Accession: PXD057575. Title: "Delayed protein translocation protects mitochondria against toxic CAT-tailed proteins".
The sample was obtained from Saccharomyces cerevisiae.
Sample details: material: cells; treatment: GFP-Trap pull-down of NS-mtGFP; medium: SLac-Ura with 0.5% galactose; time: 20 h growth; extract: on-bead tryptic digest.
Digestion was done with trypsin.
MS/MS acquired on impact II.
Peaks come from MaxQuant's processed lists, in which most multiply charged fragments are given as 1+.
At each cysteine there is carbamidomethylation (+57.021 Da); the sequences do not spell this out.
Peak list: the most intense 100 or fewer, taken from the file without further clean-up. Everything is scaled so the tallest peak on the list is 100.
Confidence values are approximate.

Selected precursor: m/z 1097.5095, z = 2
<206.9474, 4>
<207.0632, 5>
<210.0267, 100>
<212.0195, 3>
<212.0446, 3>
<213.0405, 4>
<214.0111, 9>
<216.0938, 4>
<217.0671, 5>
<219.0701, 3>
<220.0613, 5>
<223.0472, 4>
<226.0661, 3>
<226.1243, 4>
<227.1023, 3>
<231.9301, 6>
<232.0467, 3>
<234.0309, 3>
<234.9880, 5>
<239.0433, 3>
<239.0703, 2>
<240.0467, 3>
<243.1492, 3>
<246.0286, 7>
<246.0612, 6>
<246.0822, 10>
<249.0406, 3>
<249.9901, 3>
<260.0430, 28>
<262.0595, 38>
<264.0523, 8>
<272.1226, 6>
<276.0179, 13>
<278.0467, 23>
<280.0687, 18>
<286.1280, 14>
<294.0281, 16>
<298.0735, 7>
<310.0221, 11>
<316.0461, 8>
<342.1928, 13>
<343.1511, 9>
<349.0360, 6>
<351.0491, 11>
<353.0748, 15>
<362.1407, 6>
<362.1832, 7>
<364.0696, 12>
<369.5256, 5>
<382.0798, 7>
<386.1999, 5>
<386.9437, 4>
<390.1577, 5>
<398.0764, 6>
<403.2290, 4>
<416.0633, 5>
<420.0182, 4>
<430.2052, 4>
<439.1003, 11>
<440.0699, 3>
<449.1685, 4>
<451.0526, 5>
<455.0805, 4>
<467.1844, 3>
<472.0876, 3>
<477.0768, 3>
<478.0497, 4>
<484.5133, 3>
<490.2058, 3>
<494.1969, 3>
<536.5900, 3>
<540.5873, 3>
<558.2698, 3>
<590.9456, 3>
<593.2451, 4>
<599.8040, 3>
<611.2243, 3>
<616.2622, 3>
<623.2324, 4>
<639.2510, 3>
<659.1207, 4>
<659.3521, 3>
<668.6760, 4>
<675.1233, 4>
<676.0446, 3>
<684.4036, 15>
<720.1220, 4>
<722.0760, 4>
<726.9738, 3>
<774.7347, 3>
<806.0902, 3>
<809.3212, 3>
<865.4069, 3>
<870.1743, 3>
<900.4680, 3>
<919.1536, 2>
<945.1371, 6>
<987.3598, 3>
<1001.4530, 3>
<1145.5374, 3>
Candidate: SEYSENVLENETDPAIVER, 90%
Mods: none | Formula: C92H144N24O38 | Theoretical neutral mass: 2193.0073 Da | Precursor error: -1.3 ppm | Matched intensity: 6% | Bond coverage: 5 of 18 | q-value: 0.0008 | Species: Saccharomyces cerevisiae | Order taken from the database: S1-S4, E5-V7, L8-E11, T12-D13, P14-I16, V17-R19
Fragment matches:
y3 403.2290
y6 684.4036
y8 900.4680
b4 467.1844
b7 809.3212
y3-NH3 386.1999
b3-H2O 362.1407
b4-H2O 449.1685